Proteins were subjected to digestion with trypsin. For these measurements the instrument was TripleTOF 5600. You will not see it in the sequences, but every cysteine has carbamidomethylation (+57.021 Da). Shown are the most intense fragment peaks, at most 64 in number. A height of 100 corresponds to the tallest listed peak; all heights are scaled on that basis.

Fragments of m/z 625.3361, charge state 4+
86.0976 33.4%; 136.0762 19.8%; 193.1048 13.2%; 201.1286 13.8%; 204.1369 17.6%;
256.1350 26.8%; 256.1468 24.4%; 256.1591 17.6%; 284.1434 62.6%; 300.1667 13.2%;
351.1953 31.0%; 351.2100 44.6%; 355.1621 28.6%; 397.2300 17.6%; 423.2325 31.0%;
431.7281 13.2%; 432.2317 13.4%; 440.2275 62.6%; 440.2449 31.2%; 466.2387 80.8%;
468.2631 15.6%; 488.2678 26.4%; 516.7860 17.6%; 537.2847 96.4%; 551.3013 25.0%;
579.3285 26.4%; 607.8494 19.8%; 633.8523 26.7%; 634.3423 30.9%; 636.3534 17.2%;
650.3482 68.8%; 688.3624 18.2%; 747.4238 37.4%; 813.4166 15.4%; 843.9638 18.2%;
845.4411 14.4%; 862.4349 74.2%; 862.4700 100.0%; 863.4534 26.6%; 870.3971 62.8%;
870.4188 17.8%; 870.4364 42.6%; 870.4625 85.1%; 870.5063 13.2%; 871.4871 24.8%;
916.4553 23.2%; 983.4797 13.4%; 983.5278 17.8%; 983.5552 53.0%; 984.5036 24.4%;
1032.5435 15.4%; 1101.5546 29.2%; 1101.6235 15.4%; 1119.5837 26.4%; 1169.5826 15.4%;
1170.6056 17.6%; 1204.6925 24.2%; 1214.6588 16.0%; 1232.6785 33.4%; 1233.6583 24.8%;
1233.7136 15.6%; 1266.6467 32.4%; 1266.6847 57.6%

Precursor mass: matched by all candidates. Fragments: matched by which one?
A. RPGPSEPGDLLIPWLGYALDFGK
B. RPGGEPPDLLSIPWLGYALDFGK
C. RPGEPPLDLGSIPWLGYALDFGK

Choice C (RPGEPPLDLGSIPWLGYALDFGK).

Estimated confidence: 0.99
Fragment ions:
204.1369 y(2)
351.2100 y(3)
466.2387 y(4)
650.3482 y(6)
813.4166 y(7)
870.4364 y(8)
983.5278 y(9)
1169.5826 y(10)
1266.6467 y(11)
440.2275 b(4)
537.2847 b(5)
634.3423 b(6)
747.4238 b(7)
862.4349 b(8)
431.7281 b(8) 2+
488.2678 b(9) 2+
1032.5435 b(10)
516.7860 b(10) 2+
1119.5837 b(11)
1232.6785 b(12)
1101.5546 b(11)-H2O
551.3013 b(11)-H2O 2+
1214.6588 b(12)-H2O
916.4553 b(17)-NH3 2+
256.1468 int(PW-CO)
284.1434 int(PW)
86.0976 L/I immonium
136.0762 Y immonium
432.2317 b(8) 2+ M+1